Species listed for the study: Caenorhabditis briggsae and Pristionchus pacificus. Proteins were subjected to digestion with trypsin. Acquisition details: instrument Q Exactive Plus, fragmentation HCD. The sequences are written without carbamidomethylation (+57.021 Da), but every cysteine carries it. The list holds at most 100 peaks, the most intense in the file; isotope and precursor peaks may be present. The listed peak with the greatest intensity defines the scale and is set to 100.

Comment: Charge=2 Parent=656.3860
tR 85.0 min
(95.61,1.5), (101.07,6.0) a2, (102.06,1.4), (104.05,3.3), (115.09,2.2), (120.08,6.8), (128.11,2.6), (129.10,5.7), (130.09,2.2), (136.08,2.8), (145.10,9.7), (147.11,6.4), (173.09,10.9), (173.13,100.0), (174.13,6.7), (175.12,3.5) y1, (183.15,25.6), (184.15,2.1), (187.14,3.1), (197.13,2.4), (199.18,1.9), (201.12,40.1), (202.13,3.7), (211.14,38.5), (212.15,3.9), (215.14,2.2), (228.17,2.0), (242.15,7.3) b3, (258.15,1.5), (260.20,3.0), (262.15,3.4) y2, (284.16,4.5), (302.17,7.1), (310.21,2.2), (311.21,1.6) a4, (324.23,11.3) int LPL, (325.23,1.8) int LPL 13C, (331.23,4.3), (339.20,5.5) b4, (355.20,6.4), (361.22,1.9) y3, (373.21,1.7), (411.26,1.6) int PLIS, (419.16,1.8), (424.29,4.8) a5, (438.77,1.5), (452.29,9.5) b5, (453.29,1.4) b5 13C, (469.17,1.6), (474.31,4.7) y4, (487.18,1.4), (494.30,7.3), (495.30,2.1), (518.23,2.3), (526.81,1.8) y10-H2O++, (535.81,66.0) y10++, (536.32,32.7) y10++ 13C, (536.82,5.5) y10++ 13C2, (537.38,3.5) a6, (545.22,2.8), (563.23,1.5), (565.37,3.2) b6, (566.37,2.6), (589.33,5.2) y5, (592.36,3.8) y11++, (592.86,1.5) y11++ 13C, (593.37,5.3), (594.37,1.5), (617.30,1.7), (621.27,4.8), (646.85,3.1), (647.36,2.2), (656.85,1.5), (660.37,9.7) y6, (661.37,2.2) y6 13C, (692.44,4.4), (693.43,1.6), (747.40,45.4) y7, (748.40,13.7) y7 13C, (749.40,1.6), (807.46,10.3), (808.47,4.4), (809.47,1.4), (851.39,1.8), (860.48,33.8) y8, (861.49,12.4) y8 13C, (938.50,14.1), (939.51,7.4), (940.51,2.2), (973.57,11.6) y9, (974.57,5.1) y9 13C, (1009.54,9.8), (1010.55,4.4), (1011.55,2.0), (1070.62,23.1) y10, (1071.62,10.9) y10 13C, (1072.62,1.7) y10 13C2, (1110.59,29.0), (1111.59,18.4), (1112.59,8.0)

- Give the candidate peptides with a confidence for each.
  1) AGLPLISADLVSR | 99%

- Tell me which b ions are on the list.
  b3, b4, b5 and b6.